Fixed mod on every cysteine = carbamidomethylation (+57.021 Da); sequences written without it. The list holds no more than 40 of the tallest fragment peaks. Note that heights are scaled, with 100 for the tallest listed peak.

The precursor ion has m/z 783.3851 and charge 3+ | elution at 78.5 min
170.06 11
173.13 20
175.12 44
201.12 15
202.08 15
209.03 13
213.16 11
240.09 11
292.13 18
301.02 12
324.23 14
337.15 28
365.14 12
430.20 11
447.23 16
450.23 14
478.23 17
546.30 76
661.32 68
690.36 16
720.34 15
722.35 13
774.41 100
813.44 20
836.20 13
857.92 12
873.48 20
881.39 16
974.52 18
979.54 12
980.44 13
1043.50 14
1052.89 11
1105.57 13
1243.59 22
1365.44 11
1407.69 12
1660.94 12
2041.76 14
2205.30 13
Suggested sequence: SGGYLVIDHTEAMTVIDVNTGR - 0.99
Modified residues: none | Elemental formula: C100H162N28O35S | Error: -6.1 ppm | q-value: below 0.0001 | From protein: Ribonuclease G (rng, A0A0K2G8M1) | Precursor neutral mass: 2347.133 Da
Annotated peaks: 774.41 [y7] | 546.30 [y5] | 661.32 [y6] | 175.12 [y1] | 337.15 [a4] | 1243.59 [b12] | 873.48 [y8] | 173.13 [TV-CO internal] | 974.52 [y9] | 478.23 [b5] | 447.23 [y4] | 201.12 [TV internal] | 202.08 [b3] | 450.23 [a5] | 1043.50 [b10] | 1105.57 [y10] | 365.14 [b4] | 213.16 [LV internal] | 430.20 [y4-NH3]

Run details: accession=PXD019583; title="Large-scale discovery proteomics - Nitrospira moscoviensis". The sample under study is from Nitrospira moscoviensis. The sample: run type: fraction series; strain: M-1; genome: NZ_CP011801.1; material: cells; medium: NOB mineral salts medium with nitrite; setting: membrane bioreactor, steady state; extract: soluble protein fraction, high pH reversed-phase fractionated; fraction: high pH fraction 8. The peptides come from proteins digested with trypsin. Instrument = Q Exactive.